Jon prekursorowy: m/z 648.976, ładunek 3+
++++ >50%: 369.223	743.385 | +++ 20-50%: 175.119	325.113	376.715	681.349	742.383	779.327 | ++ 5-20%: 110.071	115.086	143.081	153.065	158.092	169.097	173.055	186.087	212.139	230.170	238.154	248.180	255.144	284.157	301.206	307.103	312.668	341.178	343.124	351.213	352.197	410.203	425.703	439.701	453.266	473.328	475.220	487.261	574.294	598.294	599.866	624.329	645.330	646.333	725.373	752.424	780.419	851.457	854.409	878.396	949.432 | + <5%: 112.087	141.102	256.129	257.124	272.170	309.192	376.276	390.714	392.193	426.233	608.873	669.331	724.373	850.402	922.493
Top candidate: [TMT6plex]-GPS[Phospho]GGGGVAAAGGAAGGDPPR
Probability correct: 0.99
Elemental formula: C74[13C]4H127N25[15N]O30P
Calculated monoisotopic mass: 1943.9054 Da
Precursor neutral mass: 1943.906 Da
Annotated peaks: y(3) = 369.223; y(1) = 175.119; b(7) = 779.327; b(7)-H3PO4 = 681.349; tag ion = 230.170; b(8) = 878.396; y(3)-NH3 = 352.197; b(8)-H3PO4 = 780.419; b(9) = 949.432; y(10) = 854.409; y(6) = 598.294; b(9)-H3PO4 = 851.457; y(3)-H2O = 351.213; internal-AGG = 186.087; y(1)-NH3 = 158.092; b(6)-H3PO4 = 624.329; y(2)-NH3 = 255.144; b(3)-H3PO4 = 453.266; y(2) = 272.170; b(10)-H3PO4 = 922.493; y(7) = 669.331; a(8) = 850.402; immonium R-NH3 = 112.087; internal-AAGG = 257.124

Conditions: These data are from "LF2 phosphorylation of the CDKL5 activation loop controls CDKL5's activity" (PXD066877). The sample comes from Chlamydomonas reinhardtii. The sample: method: TMT 6-plex, Q Exactive Plus. Digest: trypsin. Note that fragmentation was by HCD.